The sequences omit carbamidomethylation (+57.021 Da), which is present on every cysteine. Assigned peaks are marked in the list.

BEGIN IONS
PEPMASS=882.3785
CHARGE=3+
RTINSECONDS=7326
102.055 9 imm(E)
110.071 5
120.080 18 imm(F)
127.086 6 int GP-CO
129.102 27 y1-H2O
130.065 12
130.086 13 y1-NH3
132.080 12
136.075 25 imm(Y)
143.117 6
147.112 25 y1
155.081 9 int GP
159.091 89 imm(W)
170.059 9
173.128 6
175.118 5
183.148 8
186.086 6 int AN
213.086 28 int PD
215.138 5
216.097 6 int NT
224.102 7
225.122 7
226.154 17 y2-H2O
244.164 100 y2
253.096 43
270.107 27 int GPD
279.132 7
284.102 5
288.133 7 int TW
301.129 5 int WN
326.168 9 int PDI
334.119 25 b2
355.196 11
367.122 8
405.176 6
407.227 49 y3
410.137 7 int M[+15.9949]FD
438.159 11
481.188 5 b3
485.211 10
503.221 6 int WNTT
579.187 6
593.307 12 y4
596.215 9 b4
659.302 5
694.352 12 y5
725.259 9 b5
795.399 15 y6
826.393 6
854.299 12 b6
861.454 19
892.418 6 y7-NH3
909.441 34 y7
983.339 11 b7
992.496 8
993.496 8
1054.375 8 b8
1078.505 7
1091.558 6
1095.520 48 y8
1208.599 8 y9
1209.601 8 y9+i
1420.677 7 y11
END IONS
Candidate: WM[+15.9949]FDEEEANGPDIWNTTWYPK (prob. 0.99)
Monoisotopic mass: 2644.1217 Da
Cleavages seen: 17 of 20
Source protein: Large ribosomal subunit protein uL13c (RPL13, Q9SYL9)
Measured neutral mass: 2644.114 Da

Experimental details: The sample: organism: Arabidopsis thaliana; strain: Col-0; material: purified chloroplasts from rosette leaves; time: about 9 weeks after sowing; medium: potting mix, short day (10 h light); extract: PreOmics iST lysis, S-trap tryptic digest. Proteins were digested with trypsin. Mass spectrometer Q Exactive HF, fragmentation HCD.